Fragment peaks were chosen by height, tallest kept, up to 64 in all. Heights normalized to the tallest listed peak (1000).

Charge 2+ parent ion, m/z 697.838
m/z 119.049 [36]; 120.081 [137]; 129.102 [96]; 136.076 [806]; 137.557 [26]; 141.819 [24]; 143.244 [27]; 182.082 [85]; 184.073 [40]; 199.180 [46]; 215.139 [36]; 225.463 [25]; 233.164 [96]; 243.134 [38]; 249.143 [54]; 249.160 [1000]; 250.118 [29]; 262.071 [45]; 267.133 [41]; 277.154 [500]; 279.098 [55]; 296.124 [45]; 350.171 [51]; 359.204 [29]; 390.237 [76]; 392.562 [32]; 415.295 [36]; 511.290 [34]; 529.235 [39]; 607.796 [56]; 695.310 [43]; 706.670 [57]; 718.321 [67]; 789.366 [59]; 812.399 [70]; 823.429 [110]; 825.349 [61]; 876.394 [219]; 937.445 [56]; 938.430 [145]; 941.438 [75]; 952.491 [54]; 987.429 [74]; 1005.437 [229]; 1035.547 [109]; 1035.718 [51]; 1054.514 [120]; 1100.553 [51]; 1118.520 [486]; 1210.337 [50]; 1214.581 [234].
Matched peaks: {"y1": 182.082, "y2": 296.124, "y5": 718.321, "y6": 789.366, "y7": 876.394, "y8": 1005.437, "y9": 1118.520, "b2": 277.154, "b3": 390.237, "b8": 952.491, "y2-NH3": 279.098, "y7-CH4SO": 812.399, "y8-CH4SO": 941.438, "y8-H2O": 987.429, "y10-NH3": 1214.581, "y10-NH3++": 607.796, "b9-CH4SO": 1035.547, "a2": 249.160, "int(LE-CO)": 215.139, "int(LE)": 243.134, "F immonium": 120.081, "Y immonium": 136.076}
Top candidate: YLLESAKM(+15.99)FNY
Certainty: 99%
Lower-ranked matches: n/a
Source protein: Ceramide synthase 2 (CERS2, Q96G23)
Position in protein: 244-254
Protein's organism: Homo sapiens
Neutral mass: 1393.661 Da

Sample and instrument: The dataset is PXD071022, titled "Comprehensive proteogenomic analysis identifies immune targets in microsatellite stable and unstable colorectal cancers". The sample material stems from Homo sapiens. Sample details: material: primary tumor tissue (colon); clinical group: colorectal adenocarcinoma; extract: HLA class I peptides (W6/32 immunoprecipitation). Digestion enzyme: none used. The peptides were measured on Orbitrap Ascend.